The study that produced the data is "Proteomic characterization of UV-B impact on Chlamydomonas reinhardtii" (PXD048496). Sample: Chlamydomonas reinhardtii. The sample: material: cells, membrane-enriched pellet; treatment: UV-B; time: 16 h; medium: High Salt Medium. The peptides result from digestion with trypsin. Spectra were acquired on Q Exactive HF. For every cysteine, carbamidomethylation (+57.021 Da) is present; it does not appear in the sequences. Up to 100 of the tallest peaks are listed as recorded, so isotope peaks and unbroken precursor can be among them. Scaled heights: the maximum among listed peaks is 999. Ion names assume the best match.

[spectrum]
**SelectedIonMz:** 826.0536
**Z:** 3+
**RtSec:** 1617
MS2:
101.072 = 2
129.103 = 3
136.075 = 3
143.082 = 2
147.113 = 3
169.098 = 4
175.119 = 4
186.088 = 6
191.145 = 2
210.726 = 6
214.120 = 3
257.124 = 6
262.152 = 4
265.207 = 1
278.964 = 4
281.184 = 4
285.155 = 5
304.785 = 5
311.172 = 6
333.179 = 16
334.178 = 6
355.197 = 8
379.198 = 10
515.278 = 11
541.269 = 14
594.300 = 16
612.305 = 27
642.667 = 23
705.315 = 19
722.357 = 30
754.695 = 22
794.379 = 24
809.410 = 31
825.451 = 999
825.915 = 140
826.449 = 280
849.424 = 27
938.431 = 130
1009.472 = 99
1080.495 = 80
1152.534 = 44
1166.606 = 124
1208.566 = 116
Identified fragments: {"175.119": "y1 +R", "262.152": "y2 +S", "594.300": "y6", "722.357": "y7 +Q", "938.431": "y9 +SE", "1009.472": "y10 +A", "1080.495": "y11 +A", "1208.566": "y13 +GA", "186.088": "b2 +GQ", "257.124": "b3 +A", "541.269": "b7", "612.305": "b8 +A", "794.379": "b10-H2O", "143.082": "internal AA", "214.120": "internal AAA", "285.155": "internal AAAA", "101.072": "Imm-Q"}
Assignment: GQAAAAAAAEAQEQGAAASEQGGAFSR [0.90]
Modified residues: none
Calculated mass: 2475.1375 Da
Explained intensity: 24%
Bond coverage: 12 of 26
Taxon: Chlamydomonas reinhardtii
Neutral mass: 2475.139 Da